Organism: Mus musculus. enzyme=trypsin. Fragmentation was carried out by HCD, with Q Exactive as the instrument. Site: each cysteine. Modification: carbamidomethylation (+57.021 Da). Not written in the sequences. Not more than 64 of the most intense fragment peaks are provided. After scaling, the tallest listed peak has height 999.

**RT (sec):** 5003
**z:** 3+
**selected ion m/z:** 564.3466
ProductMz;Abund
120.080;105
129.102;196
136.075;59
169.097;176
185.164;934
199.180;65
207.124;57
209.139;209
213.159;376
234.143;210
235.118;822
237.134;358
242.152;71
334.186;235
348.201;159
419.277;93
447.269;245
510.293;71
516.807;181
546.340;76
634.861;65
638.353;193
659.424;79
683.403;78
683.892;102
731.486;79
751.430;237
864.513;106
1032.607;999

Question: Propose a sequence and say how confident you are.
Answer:
#1 LVLPHVPAILQYLSK, high, 99%

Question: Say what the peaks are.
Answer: [(129.102, "y1-H2O"), (136.075, "immonium Y"), (169.097, "int(PA)"), (185.164, "a2"), (207.124, "int(PH-CO)"), (209.139, "int(HV-CO)"), (213.159, "b2"), (234.143, "y2"), (235.118, "int(PH)"), (237.134, "int(HV)"), (242.152, "int(LQ)"), (334.186, "int(PHV)"), (348.201, "int(LPH)"), (447.269, "int(VLPH)"), (510.293, "y4"), (516.807, "y9²⁺"), (634.861, "y11²⁺"), (638.353, "y5"), (659.424, "b6"), (683.403, "y12²⁺"), (751.430, "y6"), (864.513, "y7"), (1032.607, "y9")]

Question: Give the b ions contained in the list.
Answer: b2 and b6.

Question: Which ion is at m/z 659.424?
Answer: Assignment for m/z 659.424: b6, i.e. the first 6 residues (LVLPHV), charge 1+.